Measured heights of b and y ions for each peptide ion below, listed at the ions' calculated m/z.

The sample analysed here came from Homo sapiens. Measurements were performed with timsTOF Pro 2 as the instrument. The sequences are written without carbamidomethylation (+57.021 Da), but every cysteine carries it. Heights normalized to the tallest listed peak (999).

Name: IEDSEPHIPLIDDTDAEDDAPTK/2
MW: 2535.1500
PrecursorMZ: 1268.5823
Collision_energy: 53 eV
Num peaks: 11
345.213 193 y3
416.250 447 y4
531.277 999 y5
775.347 248 y7
846.384 196 y8
921.431 287 b8
1018.484 163 b9
1062.459 219 y10
1177.485 147 y11
1359.679 29 b12
1615.733 320 y15

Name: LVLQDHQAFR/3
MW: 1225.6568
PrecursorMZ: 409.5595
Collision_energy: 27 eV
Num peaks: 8
322.187 727 y2
387.188 768 y6^2
393.224 999 y3
507.759 721 y8^2
521.283 751 y4
658.342 615 y5
773.369 284 y6
901.427 443 y7

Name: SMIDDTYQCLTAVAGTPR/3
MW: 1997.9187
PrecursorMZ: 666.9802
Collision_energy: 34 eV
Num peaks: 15
272.172 710 y2
332.164 480 b3
373.219 676 y3
430.241 999 y4
501.278 617 y5
562.218 989 b5
600.346 651 y6
663.265 274 b6
671.383 632 y7
772.431 98 y8
826.329 211 b7
885.515 289 y9
954.387 93 b8
1045.546 416 y10
1114.418 171 b9

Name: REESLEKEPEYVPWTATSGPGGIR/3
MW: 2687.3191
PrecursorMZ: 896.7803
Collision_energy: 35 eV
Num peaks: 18
600.312 381 y12^2
614.296 161 b10^2
643.352 999 y7
695.828 367 b11^2
744.352 336 b6
744.400 305 y8
745.362 529 b12^2
793.888 448 b13^2
815.437 264 y9
872.447 385 b7
886.928 435 b14^2
916.485 761 y10
937.452 461 b15^2
972.971 708 b16^2
1001.490 443 b8
1098.543 90 b9
1102.564 582 y11
1199.617 152 y12

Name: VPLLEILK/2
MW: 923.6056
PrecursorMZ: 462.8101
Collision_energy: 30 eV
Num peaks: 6
260.197 219 y2
373.281 356 y3
502.324 169 y4
615.408 370 y5
728.492 999 y6
825.544 169 y7

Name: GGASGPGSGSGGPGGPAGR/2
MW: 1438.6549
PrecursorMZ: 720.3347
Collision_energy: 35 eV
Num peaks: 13
457.252 729 y5
484.215 742 b7
514.273 61 y6
571.247 338 b8
611.326 432 y7
668.347 999 y8
725.369 554 y9
812.401 648 y10
829.344 675 b12
869.422 837 y11
1110.529 385 y14
1167.550 661 y15
1254.582 716 y16

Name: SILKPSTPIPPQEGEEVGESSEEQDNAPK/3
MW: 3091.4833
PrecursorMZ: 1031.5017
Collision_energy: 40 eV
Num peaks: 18
429.246 999 y4
442.302 923 b4
517.816 715 b10^2
626.387 761 b6
727.435 354 b7
801.374 139 y7
930.416 320 y8
937.572 523 b9
1017.448 331 y9
1034.625 604 b10
1078.467 947 y20^2
1104.480 476 y10
1183.535 563 y22^2
1211.087 633 b23^2
1233.523 337 y11
1234.059 529 y23^2
1290.544 366 y12
1425.170 598 b27^2

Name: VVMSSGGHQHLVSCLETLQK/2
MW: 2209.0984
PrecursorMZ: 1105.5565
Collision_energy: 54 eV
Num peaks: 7
388.255 588 y3
489.303 910 y4
755.350 774 b8
883.409 999 b9
978.492 508 y8
1020.468 798 b10
1133.552 475 b11